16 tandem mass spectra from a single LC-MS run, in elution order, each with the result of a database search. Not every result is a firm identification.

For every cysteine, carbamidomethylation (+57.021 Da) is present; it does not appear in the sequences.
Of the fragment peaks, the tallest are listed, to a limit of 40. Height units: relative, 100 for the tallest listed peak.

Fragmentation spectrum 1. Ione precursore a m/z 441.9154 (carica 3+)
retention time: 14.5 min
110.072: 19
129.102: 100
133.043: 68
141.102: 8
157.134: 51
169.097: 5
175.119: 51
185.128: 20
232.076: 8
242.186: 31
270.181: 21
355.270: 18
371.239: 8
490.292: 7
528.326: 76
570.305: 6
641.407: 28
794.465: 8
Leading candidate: IACPAGQRVPVR
Match probability: 0.90
Lower-ranked matches: nothing close
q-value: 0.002
Peak labels:
ion	m/z
Imm-C(cam)	133.043
a2	157.134
y1	175.119
b2	185.128
y7-NH3	794.465
y3	371.239
y9^2	490.292
y10^2	570.305

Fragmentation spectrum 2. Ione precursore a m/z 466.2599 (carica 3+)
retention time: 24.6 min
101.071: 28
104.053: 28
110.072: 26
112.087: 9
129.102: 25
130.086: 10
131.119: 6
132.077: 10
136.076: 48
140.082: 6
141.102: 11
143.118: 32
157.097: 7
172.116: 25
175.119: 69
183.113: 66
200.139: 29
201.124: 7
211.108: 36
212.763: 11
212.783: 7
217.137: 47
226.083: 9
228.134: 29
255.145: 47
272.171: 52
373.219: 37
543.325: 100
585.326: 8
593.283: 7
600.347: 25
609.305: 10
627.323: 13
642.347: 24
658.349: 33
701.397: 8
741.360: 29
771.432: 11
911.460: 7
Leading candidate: LNQNRIDGLTPR
Match probability: 0.99
Lower-ranked matches: nothing close
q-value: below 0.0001
Peak labels:
ion	m/z
y5	543.325
y1	175.119
y2	272.171
y2-NH3	255.145
y3	373.219
b2-NH3	211.108
y6	658.349
a2	200.139
b2	228.134
Imm-Q	101.071
y11^2	642.347
y7	771.432
b5-NH3	609.305
Imm-R-NH3	112.087
y10^2	585.326
b8	911.460

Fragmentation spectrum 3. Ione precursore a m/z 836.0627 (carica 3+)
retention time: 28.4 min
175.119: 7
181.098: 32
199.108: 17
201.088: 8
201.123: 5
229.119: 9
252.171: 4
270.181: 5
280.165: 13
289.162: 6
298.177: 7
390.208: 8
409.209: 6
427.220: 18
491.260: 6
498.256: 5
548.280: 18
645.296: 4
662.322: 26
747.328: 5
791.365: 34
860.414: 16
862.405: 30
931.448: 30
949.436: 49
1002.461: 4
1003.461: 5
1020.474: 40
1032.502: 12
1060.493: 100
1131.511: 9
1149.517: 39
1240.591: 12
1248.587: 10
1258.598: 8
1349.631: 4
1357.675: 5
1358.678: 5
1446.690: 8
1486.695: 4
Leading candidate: STGERDTIAEPTVEASAENGTTNR
Match probability: 0.99
Lower-ranked matches: nothing close
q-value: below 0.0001
Peak labels:
ion	m/z
b10	1060.493
y9	949.436
y10	1020.474
y11	1149.517
y7	791.365
internal PT-H2O	181.098
b9	931.448
y8	862.405
y6	662.322
internal EPTV	427.220
y5	548.280
internal PT	199.108
b8	860.414
internal PTV-H2O	280.165
b12-H2O	1240.591
a10	1032.502
y12	1248.587
y11-H2O	1131.511
internal VE	229.119
y3	390.208
b12	1258.598
y14	1446.690
internal AE	201.088
y1	175.119
internal PTV	298.177
y2	289.162
y4	491.260
b13 13C	1358.678
internal TV	201.123
b13	1357.675
b7	747.328
internal PTVEA	498.256
y10-H2O 13C	1003.461
b14	1486.695
y10-H2O	1002.461
y6-NH3	645.296
y13	1349.631

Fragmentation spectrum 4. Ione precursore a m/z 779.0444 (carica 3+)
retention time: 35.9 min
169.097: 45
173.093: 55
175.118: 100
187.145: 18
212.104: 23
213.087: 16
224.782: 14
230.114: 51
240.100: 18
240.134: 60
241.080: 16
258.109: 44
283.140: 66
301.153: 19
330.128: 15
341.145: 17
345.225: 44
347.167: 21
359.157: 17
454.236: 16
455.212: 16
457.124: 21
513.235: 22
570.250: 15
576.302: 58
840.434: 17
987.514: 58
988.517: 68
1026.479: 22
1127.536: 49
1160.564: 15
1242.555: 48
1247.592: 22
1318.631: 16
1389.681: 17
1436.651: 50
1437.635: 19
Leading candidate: ATQETIAALGHDTGEYTTKGDR
Match probability: 0.90
Lower-ranked matches: nothing close
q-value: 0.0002
Peak labels:
ion	m/z
y1	175.118
b3-H2O	283.140
y5	576.302
b2	173.093
internal TQ	230.114
y13	1436.651
y10	1127.536
y11	1242.555
internal QE	258.109
internal TQ-H2O	212.104
y9	1026.479
b5-H2O	513.235
y3	347.167
b3	301.153
internal QE-H2O	240.100
internal TQE	359.157
y7	840.434
internal TQE-H2O	341.145

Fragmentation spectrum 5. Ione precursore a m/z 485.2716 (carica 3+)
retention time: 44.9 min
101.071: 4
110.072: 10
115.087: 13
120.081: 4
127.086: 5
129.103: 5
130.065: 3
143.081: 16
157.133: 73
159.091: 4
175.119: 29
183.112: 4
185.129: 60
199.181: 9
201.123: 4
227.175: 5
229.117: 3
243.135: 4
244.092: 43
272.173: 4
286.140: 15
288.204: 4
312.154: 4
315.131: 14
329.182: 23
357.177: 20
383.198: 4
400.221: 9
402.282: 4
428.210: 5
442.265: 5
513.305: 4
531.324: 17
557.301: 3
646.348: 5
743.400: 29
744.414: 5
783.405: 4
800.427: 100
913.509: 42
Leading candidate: IAAGDLLGPDEKVR
Match probability: 0.99
Lower-ranked matches: nothing close
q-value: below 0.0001
Peak labels:
ion	m/z
y7	800.427
a2	157.133
b2	185.129
internal AGD	244.092
y8	913.509
y1	175.119
y6	743.400
internal AGDL	357.177
y4	531.324
internal AA	143.081
internal GDL	286.140
internal AAGD	315.131
internal AA-CO	115.087
internal LL-CO	199.181
a5	400.221
b5	428.210
internal LL	227.175
y5	646.348
internal DL-CO	201.123
y3	402.282
y7-NH3	783.405
y4-H2O	513.305
internal DL	229.117

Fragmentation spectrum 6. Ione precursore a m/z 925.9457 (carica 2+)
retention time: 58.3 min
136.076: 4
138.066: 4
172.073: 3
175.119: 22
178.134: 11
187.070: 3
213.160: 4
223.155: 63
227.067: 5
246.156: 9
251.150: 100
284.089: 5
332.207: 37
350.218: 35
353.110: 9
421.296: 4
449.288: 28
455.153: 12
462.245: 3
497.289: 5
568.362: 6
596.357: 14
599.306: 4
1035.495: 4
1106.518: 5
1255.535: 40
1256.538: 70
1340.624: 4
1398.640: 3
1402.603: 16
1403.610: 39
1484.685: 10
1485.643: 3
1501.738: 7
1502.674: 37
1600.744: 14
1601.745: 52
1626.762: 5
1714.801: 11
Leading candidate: HLVVFPMYTQNGSSDR
Match probability: 0.90
Lower-ranked matches: nothing close
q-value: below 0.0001
Peak labels:
ion	m/z
b2	251.150
a2	223.155
y11	1255.535
b3-H2O	332.207
b3	350.218
b4	449.288
y1	175.119
y12	1402.603
y14	1600.744
b5	596.357
a5	568.362
Imm-Y	136.076
internal LV	213.160
internal NG	172.073

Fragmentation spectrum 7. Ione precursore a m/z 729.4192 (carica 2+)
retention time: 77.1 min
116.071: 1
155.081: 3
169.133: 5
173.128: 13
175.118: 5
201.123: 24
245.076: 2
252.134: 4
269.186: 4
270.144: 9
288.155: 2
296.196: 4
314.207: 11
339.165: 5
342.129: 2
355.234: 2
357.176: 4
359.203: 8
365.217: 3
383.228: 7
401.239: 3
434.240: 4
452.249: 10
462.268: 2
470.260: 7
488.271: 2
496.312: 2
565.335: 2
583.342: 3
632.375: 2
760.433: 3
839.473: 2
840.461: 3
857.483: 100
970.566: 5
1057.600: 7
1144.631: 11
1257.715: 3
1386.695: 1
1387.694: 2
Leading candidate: SLLSSIPGAAVTSVR
Match probability: 0.99
Lower-ranked matches: nothing close
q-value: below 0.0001
Peak labels:
ion	m/z
y9	857.483
b2	201.123
a2	173.128
y12	1144.631
b3	314.207
internal LSS-H2O	270.144
b4-H2O	383.228
b5-H2O	470.260
y11	1057.600
y1	175.118
y10	970.566
b3-H2O	296.196
b4	401.239
internal PG	155.081
y8	760.433
b6-H2O	583.342
y9-NH3	840.461
y13	1257.715
y6	632.375
internal LSS	288.155
y4	462.268
b5	488.271
y9-H2O	839.473

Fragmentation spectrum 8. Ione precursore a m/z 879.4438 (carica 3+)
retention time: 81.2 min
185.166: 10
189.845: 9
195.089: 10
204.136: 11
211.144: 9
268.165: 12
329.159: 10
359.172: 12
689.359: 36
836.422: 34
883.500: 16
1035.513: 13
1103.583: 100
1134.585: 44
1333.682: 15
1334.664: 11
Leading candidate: TAWAASDRVM(ox)VVTEPGLFSVAAADR
Match probability: 0.60
Lower-ranked matches: another sequence or form (0.40)
Peak labels:
ion	m/z
y11	1103.583
y7	689.359
y8	836.422
y13	1333.682
b3	359.172
internal PGL	268.165
internal AWA	329.159

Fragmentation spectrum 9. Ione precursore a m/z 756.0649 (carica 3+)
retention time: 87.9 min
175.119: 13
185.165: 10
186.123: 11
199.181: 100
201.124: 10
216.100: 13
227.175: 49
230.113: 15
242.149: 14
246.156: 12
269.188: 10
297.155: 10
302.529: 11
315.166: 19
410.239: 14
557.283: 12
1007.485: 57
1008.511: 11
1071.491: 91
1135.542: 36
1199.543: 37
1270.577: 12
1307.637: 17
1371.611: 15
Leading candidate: LINSLAGLITAGAPEISDM(ox)HAR
Match probability: 0.90
Lower-ranked matches: nothing close
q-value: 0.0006
Peak labels:
ion	m/z
a2	199.181
y9	1071.491
y9-CH4SO	1007.485
b2	227.175
y11	1199.543
y11-CH4SO	1135.542
internal INS	315.166
y13-CH4SO	1307.637
y13	1371.611
internal TAG	230.113
b4-H2O	410.239
internal LAG	242.149
y1	175.119
y2	246.156
y12	1270.577
internal AGAP	297.155
internal SL	201.124

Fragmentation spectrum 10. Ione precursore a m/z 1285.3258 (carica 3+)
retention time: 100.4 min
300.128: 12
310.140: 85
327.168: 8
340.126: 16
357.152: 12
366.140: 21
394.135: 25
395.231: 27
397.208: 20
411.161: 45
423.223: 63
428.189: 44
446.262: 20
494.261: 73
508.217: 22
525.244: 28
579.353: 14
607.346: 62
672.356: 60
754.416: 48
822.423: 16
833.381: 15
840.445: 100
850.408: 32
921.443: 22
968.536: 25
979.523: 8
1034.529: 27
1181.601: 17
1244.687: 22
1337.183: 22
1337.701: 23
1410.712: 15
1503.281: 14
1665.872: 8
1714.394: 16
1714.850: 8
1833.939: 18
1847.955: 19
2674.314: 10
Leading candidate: AQGGNPPDIAIFPQPGLFADFANRDYLKPAPEAVEK
Match probability: 0.90
Lower-ranked matches: nothing close
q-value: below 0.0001
Peak labels:
ion	m/z
y8	840.445
internal PPD	310.140
internal PPDIA	494.261
internal PPDI	423.223
internal PPDIAI	607.346
y6	672.356
b5-NH3	411.161
b5	428.189
b9	850.408
b6	525.244
b11	1034.529
y9	968.536
y24^2	1337.183
b6-NH3	508.217
b10	921.443
y11	1244.687
internal PDIA	397.208
y4	446.262
y16	1847.955
b12	1181.601
y8-H2O	822.423
y25^2	1410.712
b9-NH3	833.381
internal QGGN	357.152

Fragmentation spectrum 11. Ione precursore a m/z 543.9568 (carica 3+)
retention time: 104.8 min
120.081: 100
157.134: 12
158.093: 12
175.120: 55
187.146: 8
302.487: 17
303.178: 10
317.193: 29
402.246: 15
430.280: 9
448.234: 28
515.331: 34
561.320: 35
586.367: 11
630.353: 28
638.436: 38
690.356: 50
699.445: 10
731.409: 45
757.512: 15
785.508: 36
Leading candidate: TTGPDLELIELMAAR
Match probability: 0.90
Lower-ranked matches: nothing close
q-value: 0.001
Peak labels:
ion	m/z
y1	175.120
y6	690.356
y5	561.320
y3	317.193
y4	448.234
y1-NH3	158.093
Likely interfering peptide: RLVVLGFLTDIVQR, 3+, precursor 543.67. Ions: y2 303.178, y3 402.246, y4 515.331, y5 630.353, b6 638.436, y6 731.409, b7 785.508

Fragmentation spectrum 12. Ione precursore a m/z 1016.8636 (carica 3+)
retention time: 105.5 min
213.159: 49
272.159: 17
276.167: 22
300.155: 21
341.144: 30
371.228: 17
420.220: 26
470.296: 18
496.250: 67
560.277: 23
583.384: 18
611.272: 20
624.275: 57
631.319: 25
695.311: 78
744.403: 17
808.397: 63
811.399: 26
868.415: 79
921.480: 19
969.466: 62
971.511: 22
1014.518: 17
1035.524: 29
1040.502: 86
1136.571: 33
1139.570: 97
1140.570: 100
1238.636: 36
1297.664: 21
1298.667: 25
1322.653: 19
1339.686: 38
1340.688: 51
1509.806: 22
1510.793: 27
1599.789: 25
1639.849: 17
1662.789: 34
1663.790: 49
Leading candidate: TPGHPGPGAAVAAGGVLEGLTVVATGSLDGYTR
Match probability: 0.90
Lower-ranked matches: nothing close
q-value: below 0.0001
Peak labels:
ion	m/z
y11 13C	1140.570
y11	1139.570
y10	1040.502
y8	868.415
y4	496.250
y9	969.466
y13 13C	1340.688
y13	1339.686
y12	1238.636
y7	811.399
b16 13C	1298.667
y15	1509.806
y2	276.167
b16	1297.664
internal LEG	300.155
y5	611.272
y13-NH3	1322.653
internal GLTV	371.228
internal GLT	272.159

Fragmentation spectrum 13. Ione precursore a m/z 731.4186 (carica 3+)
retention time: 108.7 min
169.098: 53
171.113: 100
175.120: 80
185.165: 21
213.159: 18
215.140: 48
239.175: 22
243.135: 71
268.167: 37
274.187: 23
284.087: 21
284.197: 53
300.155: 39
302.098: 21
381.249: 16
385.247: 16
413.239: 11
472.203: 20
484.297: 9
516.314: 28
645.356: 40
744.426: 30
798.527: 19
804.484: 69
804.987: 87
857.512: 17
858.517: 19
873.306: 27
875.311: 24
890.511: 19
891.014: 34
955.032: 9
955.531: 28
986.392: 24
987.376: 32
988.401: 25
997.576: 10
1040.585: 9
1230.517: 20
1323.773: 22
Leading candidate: LGIEGDPAVLAAASEALIGIRR
Match probability: 0.90
Lower-ranked matches: nothing close
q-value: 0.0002
Peak labels:
ion	m/z
b2	171.113
y16^2 13C	804.987
y1	175.120
y16^2	804.484
b3	284.197
internal GIE	300.155
internal PAV	268.167
y18^2 13C	891.014
y13-NH3	1323.773
internal EGD	302.098
internal EGD-H2O	284.087
y18^2	890.511
y7	798.527
internal PAVL	381.249
a4	385.247
b4	413.239
y9-NH3	997.576
y19^2	955.032
y4-NH3	484.297

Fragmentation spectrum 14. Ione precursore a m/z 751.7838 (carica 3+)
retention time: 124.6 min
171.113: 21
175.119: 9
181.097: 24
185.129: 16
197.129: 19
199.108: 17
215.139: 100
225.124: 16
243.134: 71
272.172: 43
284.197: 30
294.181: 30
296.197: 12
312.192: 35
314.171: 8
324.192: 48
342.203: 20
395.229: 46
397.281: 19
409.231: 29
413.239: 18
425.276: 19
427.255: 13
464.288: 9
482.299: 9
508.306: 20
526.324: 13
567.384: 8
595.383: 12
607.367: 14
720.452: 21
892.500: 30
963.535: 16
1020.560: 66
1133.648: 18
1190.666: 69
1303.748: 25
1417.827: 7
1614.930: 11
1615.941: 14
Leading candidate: ELVALLPTLLGLGAGDIVVHPR
Match probability: 0.99
Lower-ranked matches: nothing close
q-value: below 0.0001
Peak labels:
ion	m/z
a2	215.139
b2	243.134
y12	1190.666
y10	1020.560
b3-H2O	324.192
b4-H2O	395.229
y2	272.172
internal LPT	312.192
internal LPT-H2O	294.181
internal LVA	284.197
y8	892.500
y3	409.231
y13	1303.748
internal PT-H2O	181.097
internal VA	171.113
y6	720.452
b3	342.203
internal LVAL	397.281
internal LLPT	425.276
y11	1133.648
b4	413.239
internal PT	199.108
internal AL	185.129
y9	963.535
b2-H2O	225.124
y5	607.367
y16 13C	1615.941
b5	526.324
internal DIVV	427.255
internal PTLLGL	595.383
y16	1614.930
y1	175.119
internal PTLLG	482.299

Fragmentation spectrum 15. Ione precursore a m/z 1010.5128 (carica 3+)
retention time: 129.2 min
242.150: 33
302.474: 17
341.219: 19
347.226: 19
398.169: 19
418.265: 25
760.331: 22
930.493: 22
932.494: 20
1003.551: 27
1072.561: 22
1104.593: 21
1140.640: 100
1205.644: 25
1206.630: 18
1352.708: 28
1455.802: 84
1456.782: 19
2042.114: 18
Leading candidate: LQVLADYPTAPGCTSPFAPLWIDEIVR
Match probability: 0.60
Lower-ranked matches: another sequence or form (0.40)
Peak labels:
ion	m/z
y9	1140.640
y12	1455.802
b2	242.150
y7	930.493
b10	1072.561
b3	341.219

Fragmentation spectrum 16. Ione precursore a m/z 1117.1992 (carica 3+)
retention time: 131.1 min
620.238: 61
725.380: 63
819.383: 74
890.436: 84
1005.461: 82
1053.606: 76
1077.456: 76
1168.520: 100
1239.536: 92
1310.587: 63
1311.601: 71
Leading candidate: DGTM(ox)AGAITQDPIGIGAQVVQAAYDAANGDSVEK
Match probability: 0.60
Lower-ranked matches: another sequence or form (0.40)
Peak labels:
ion	m/z
y11	1168.520
y12	1239.536
y9	890.436
y10	1005.461
b11	1077.456
y8	819.383
y13 13C	1311.601
y13	1310.587
b7	620.238

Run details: Derived from Microbacterium sp. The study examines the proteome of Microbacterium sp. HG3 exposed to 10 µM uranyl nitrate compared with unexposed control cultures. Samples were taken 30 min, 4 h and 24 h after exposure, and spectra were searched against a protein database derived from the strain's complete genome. Experimental condition: strain: HG3. For digestion, trypsin was used. Which instrument? Q Exactive HF.